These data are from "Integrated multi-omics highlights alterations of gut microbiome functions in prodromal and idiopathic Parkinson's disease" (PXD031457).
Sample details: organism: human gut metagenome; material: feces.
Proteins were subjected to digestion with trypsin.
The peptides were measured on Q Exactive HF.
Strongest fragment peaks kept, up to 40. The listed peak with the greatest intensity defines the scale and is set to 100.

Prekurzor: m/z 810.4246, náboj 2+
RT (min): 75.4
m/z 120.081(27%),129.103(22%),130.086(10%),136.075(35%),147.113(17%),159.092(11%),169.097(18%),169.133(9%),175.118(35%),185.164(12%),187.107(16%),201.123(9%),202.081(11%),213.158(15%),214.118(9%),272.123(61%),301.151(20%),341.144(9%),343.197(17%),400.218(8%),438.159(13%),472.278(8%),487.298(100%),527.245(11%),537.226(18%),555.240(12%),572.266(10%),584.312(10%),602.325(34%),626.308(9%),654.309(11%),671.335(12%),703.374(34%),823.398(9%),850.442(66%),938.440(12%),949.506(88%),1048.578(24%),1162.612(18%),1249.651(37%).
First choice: VGDVSNVVFTN(+0.98)GAIAR
P(correct): 99%
Modifications: deamidation on N11; Error: +2.0 ppm; Bonds covered: 10 of 15; Measured neutral mass: 1618.835 Da; Order not shown by the fragments: V1-D3, G12-A15
Identified fragments:
175.118 → y1+
487.298 → y5+
602.325 → y6+
703.374 → y7+
850.442 → y8+
949.506 → y9+
1048.578 → y10+
1162.612 → y11+
1249.651 → y12+
272.123 → b3+
572.266 → b6+
671.335 → b7+
555.240 → b6-NH3+
654.309 → b7-NH3+
129.103 → a2+
169.097 → internal-VS-H2O
187.107 → internal-VS
202.081 → internal-SN
214.118 → internal-NV
301.151 → internal-VSN
400.218 → internal-VSNV
120.081 → immonium F